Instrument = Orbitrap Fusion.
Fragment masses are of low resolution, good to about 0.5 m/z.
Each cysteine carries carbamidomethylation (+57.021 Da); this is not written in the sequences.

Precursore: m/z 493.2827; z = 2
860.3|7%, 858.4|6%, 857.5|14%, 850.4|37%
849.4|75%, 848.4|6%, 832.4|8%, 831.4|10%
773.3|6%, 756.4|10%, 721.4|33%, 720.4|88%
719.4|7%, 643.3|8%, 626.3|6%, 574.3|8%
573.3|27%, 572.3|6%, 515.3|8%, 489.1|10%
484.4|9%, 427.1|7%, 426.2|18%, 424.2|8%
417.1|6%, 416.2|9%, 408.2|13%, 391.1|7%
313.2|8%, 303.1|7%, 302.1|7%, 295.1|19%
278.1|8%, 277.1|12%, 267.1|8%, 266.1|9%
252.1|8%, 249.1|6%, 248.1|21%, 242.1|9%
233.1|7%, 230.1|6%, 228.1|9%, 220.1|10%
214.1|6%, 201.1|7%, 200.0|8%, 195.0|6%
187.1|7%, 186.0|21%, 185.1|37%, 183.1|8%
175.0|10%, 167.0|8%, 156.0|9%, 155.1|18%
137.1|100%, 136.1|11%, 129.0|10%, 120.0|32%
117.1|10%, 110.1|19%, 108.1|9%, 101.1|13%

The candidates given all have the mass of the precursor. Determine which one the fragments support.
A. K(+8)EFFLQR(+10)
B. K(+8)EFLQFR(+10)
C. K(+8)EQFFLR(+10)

K(+8)EFFLQR(+10), labeled A.

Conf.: high
Peak annotations: [(120.0, "immonium F"), (167.0, "y1-18"), (185.1, "y1"), (248.1, "b2-18"), (266.1, "b2"), (295.1, "y2-18"), (313.2, "y2"), (408.2, "y3-18"), (426.2, "y3"), (427.1, "y3 isotope"), (484.4, "prec-18^2"), (573.3, "y4"), (574.3, "y4 isotope"), (720.4, "y5"), (721.4, "y5 isotope"), (773.3, "a6"), (831.4, "y6-18"), (849.4, "y6"), (850.4, "y6 isotope")]